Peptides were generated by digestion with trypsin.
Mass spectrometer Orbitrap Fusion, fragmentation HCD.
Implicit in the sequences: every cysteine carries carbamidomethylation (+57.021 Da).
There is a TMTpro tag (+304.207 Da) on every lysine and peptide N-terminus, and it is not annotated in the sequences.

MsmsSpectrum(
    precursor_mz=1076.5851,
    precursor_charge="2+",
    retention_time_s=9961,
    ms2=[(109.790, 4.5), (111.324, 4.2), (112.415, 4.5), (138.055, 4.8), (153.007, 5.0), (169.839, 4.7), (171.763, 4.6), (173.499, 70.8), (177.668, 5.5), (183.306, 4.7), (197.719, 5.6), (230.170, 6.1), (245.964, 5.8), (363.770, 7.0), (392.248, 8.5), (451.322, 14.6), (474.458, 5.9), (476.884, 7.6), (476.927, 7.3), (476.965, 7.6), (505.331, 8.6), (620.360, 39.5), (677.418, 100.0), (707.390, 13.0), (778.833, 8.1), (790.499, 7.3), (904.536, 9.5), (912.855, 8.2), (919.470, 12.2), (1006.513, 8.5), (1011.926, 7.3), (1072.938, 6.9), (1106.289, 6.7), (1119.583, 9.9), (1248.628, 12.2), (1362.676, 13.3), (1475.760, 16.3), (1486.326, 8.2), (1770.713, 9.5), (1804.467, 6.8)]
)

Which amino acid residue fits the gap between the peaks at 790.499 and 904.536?
Difference 114.037, in line with asparagine (N) (residue mass 114.043).

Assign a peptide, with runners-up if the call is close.
SIDSPDSLENIPEK
Confidence in the match: 0.99

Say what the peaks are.
y1 (451.322), y3 (677.418), y4 (790.499), y5 (904.536), b1 (392.248), b2 (505.331), b3 (620.360), b4 (707.390), b6 (919.470), b7 (1006.513), b8 (1119.583), b9 (1248.628), b10 (1362.676), b11 (1475.760)